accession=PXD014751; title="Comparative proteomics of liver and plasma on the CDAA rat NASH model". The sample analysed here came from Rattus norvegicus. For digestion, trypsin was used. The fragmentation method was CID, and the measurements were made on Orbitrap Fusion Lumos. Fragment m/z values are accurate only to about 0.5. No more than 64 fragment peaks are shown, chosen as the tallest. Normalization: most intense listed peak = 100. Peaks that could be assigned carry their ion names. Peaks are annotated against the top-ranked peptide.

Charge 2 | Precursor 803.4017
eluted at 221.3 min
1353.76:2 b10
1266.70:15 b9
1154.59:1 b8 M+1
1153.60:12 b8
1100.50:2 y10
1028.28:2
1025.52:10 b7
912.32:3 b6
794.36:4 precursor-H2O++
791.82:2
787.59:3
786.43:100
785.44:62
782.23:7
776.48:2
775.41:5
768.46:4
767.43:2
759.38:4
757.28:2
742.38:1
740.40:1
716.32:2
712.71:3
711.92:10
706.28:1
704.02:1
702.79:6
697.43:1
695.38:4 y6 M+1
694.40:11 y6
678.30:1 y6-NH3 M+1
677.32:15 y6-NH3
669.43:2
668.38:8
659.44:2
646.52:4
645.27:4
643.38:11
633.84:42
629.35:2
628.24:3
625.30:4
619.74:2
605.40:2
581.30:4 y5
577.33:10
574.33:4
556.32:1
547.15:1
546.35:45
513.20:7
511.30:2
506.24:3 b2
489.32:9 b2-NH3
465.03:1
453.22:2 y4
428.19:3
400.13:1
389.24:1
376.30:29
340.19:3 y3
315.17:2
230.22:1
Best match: [TMT6plex]-YLSM[Oxidation]DGLQISSF
Estimated probability: 90%
PTMs: a TMT 6/10/11-plex tag on the N-terminus and oxidation on M4; Formula: C69[13C]4H113N14[15N]O23S; Matched intensity: 19%; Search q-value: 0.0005; From protein: Galectin-2 (Lgals2, Q9Z144); Organism: Rattus norvegicus; Cleavage: one end was not made by the enzyme